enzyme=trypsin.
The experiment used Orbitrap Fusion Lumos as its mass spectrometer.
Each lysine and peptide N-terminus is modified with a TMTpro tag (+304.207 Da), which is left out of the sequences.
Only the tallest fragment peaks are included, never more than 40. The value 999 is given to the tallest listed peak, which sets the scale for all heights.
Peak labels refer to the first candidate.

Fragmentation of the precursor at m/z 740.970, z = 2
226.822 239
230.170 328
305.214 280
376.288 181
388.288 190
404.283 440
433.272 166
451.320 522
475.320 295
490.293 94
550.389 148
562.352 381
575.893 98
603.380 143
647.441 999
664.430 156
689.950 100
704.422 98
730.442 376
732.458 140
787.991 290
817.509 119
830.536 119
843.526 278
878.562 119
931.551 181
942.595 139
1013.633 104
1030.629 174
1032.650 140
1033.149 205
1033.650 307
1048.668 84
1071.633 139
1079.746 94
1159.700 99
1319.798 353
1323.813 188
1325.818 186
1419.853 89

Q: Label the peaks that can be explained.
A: 451.32: y1 | 550.39: y2 | 664.43: y3 | 878.56: y5 | 1048.67: y7 | 433.27: b1 | 490.29: b2 | 603.38: b3 | 704.42: b4 | 817.51: b5 | 931.55: b6 | 1030.63: b7 | 732.46: prec-NH3²⁺ | 305.21: intact tag

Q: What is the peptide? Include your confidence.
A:
* QGLTLNVK [99%]
Apparently also in the isolation window: VASPAIVEAKPVK, 3+, precursor 741.14. Ions: 475.32: b2 | 562.35: b3 | 647.44: y3 | 730.44: b5 | 843.53: b6 | 942.60: b7 | 1071.63: b8 | 1079.75: y4